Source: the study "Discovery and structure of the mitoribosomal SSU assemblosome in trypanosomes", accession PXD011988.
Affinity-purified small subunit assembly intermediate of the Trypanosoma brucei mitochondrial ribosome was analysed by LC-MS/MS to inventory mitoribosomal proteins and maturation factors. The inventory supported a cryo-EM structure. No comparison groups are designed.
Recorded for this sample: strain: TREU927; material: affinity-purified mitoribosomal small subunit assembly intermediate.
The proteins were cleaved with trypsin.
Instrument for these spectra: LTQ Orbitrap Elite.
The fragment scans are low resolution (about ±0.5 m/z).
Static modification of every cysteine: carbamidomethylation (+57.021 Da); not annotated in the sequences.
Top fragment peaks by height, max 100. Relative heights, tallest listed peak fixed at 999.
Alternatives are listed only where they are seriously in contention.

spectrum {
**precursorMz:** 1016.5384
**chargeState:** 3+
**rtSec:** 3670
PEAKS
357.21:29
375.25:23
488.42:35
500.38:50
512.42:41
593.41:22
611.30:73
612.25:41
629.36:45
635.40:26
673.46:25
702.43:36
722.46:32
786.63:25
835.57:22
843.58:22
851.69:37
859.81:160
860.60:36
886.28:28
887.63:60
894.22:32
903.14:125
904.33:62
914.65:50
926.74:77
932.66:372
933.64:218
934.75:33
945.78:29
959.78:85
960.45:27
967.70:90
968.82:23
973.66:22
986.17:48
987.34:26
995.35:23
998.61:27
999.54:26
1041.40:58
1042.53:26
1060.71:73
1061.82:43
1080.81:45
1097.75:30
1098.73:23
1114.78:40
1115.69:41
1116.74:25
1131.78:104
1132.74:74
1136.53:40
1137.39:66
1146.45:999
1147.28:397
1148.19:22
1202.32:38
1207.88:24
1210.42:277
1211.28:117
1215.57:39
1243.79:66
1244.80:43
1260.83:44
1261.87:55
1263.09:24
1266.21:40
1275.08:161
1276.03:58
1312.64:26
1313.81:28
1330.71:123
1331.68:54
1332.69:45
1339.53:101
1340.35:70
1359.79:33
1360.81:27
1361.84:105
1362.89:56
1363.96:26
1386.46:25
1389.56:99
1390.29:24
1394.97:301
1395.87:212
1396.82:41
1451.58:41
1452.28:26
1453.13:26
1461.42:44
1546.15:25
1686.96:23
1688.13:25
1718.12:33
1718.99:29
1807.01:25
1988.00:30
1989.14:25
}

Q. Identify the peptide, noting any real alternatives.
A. ATVVEEKPLFESPCVTEAKPLSFLDLK
Conf.: 0.99

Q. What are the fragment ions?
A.
375.25  y3
488.42  y4
500.38  b5
629.36  b6
635.40  y5
722.46  y6
835.57  y7
859.81  y15²⁺
903.14  y16²⁺
914.65  y8-H2O
932.66  y8
933.64  y8 iso1
967.70  y17²⁺ or b9
1060.71  y9
1061.82  y9 iso1
1131.78  y10
1132.74  y10 iso1
1146.45  y20²⁺
1210.42  y21²⁺
1260.83  y11
1275.08  y22²⁺
1313.81  b12-NH3
1330.71  b12
1331.68  b12 iso1
1339.53  y23²⁺
1361.84  y12
1362.89  y12 iso1
1394.97  b25²⁺
1686.96  b15
1688.13  b15 iso1
1718.12  y15
1718.99  y15 iso1
1988.00  b18
1989.14  b18 iso1

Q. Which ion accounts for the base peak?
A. The m/z 1146.45 peak is y20²⁺, meaning the last 20 residues (PLFESPCVTEAKPLSFLDLK), charge 2+.

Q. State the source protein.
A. Pentacotripeptide-repeat region of PRORP domain-containing protein (Tb11.02.5120, Q384U4), residues 206 to 232.

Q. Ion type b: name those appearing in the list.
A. b5, b6, b12, b15, b18 and b25.

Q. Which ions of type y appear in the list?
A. y3, y4, y5, y6, y7, y8, y9, y10, y11, y12, y15, y16, y20, y21, y22 and y23.